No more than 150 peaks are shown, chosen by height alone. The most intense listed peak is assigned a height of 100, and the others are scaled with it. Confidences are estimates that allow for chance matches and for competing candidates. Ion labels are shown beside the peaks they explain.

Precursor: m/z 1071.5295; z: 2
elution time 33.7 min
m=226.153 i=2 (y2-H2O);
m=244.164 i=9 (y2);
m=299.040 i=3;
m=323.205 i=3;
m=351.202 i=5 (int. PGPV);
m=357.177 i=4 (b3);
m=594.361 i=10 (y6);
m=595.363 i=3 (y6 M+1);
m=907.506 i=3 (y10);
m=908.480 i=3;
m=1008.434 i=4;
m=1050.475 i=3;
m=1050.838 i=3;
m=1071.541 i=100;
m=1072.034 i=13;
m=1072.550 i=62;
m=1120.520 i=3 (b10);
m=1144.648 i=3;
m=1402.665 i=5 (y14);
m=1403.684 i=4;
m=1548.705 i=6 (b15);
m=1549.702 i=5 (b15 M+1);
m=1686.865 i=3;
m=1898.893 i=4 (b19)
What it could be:
* LENVGQVNEHDGGAQPGPVPK (confidence 0.90)
Mods: none; Molecular formula: C91H144N28O32; Mass error: -2.7 ppm; Matched intensity: 23%; Backbone bonds with an ion: 6 of 20; Protein: Wolframin (WFS1, O76024); Taxon: Homo sapiens; Neutral mass: 2141.044 Da; Specificity: one end was not made by the enzyme; Order taken from the database: L1-N3, V4-V7, N8-H10, G12-Q15, P16-V19, P20-K21

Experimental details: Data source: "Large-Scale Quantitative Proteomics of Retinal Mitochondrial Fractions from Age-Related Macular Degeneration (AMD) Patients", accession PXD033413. The sample was taken from Homo sapiens. Experimental condition: material: retinal pigment epithelium, organelle-enriched fraction; clinical group: no AMD (Minnesota Grading System stage 1). The peptides result from digestion with trypsin. The mass spectrometer was Orbitrap Fusion Lumos.